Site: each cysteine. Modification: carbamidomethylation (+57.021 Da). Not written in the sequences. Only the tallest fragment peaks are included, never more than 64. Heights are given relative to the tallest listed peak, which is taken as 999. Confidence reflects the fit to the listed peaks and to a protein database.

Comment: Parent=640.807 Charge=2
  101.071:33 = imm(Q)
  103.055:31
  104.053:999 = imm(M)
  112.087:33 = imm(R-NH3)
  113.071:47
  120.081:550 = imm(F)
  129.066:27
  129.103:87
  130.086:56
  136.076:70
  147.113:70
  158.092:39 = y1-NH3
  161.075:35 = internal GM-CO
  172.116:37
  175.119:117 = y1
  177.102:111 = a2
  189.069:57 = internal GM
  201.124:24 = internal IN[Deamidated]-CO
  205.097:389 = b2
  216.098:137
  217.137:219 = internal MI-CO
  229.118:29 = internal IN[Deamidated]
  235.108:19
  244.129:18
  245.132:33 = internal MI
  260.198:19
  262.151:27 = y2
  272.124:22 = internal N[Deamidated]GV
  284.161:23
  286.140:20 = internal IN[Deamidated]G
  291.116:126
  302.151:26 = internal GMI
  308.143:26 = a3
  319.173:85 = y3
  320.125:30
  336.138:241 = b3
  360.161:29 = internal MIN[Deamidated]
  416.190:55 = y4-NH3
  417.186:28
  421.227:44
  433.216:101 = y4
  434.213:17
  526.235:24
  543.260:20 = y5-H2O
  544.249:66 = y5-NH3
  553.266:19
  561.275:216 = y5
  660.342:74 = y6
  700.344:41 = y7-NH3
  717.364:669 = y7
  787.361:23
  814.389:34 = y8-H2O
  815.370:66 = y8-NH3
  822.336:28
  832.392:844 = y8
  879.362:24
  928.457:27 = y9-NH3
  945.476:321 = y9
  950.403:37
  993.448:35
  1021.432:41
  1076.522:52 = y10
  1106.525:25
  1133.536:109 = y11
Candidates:
- FGMIN[Deamidated]GVQNGSR - 99%
Modified residues: deamidation on N5
Molecular formula: C53H85N17O18S
Bonds covered: 11 of 11
Protein match: N-acetyltransferase YedL (L490_3623, A0ABR4RMM7)
Position in protein: 59-70
Taxon: Bordetella bronchiseptica
Residues whose order the peaks leave open: none

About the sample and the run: The sample was sourced from Bordetella bronchiseptica. Conditions of this sample: material: cells; medium: Stainer-Scholte medium. The proteins had been digested by trypsin. MS/MS acquired on Q Exactive.